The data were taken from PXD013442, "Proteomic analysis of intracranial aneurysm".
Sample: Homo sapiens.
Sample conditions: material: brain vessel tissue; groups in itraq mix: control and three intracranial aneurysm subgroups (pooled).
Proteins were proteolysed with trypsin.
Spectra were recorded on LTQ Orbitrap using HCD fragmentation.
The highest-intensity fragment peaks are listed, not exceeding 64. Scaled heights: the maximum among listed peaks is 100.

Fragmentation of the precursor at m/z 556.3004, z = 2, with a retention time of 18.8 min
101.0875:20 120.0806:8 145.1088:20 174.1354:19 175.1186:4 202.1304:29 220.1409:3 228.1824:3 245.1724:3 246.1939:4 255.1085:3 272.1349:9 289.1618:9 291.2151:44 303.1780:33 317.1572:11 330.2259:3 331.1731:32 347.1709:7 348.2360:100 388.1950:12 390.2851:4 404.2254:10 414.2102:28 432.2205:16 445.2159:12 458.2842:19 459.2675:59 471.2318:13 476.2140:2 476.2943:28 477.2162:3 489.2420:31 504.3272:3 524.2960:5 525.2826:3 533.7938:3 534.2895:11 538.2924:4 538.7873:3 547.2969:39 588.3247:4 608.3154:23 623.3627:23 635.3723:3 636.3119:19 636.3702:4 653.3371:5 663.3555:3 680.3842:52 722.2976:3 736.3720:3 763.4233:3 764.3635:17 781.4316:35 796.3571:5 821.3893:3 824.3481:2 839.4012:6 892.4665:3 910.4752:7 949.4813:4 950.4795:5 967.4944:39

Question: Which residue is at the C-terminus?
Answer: Residue: lysine (K).

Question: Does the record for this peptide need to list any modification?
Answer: Yes. Reportable: an iTRAQ 4-plex tag on the N-terminus and an iTRAQ 4-plex tag on K8.

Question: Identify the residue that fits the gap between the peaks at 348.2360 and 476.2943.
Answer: Gap of 128.0583 observed, consistent with residue mass 128.0586 for glutamine (Q).

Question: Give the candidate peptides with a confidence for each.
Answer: [iTRAQ4plex]-GETGFQGK[iTRAQ4plex], 99%

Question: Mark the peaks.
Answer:
120.0806	imm(F)
145.1088	cleaved tag
174.1354	a1
202.1304	b1
291.2151	y1
303.1780	a2
330.2259	y2-H2O
331.1731	b2
348.2360	y2
404.2254	a3
414.2102	b3-H2O
432.2205	b3
458.2842	y3-H2O
459.2675	y3-NH3
471.2318	b4-H2O
476.2943	y3
489.2420	b4
547.2969	precursor-H2O^2
608.3154	a5
623.3627	y4
636.3119	b5
663.3555	y5-NH3
680.3842	y5
736.3720	a6
763.4233	y6-H2O
764.3635	b6
781.4316	y6
821.3893	b7
892.4665	y7-H2O
910.4752	y7